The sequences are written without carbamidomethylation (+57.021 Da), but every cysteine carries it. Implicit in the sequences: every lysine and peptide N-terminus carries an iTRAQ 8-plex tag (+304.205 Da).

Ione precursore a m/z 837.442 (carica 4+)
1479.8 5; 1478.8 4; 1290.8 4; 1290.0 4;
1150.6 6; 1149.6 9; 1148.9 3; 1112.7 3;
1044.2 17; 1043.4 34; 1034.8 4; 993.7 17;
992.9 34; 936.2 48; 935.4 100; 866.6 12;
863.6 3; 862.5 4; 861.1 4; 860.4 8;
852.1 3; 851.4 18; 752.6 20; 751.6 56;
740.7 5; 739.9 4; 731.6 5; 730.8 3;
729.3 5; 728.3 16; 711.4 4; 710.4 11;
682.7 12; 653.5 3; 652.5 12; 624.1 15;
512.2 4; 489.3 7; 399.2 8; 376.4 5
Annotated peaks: 862.5 -> y8; 1112.7 -> y10 +HL; 851.4 -> y16^2+; 935.4 -> y18^2+ +PA; 624.1 -> y18^3+; 992.9 -> y19^2+ +D; 1043.4 -> y20^2+ +T; 489.3 -> b2 +AI; 652.5 -> b3 +Y; 751.6 -> b4 +V; 1149.6 -> b8; 682.7 -> b10^2+ +LT; 1478.8 -> b11 +D; 653.5 -> b3 isotope; 752.6 -> b4 isotope; 1150.6 -> b8 isotope
Suggested sequence: AIYVPADDLTDPAPATTFAHLDATTVLSR [very likely]
Mods: only the fixed ones
Intensity explained: 63%
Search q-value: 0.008
Neutral mass: 3345.739 Da
Termini: one end was not made by the enzyme

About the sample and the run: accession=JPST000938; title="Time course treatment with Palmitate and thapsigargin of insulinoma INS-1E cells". The origin of the sample is Rattus rattus. The sample: material: INS-1E insulinoma cells; strain: INS-1E. Proteins were cut into peptides with trypsin. Setup: LTQ Orbitrap Velos, CID. MS2 resolution: low (0.5 m/z tolerance).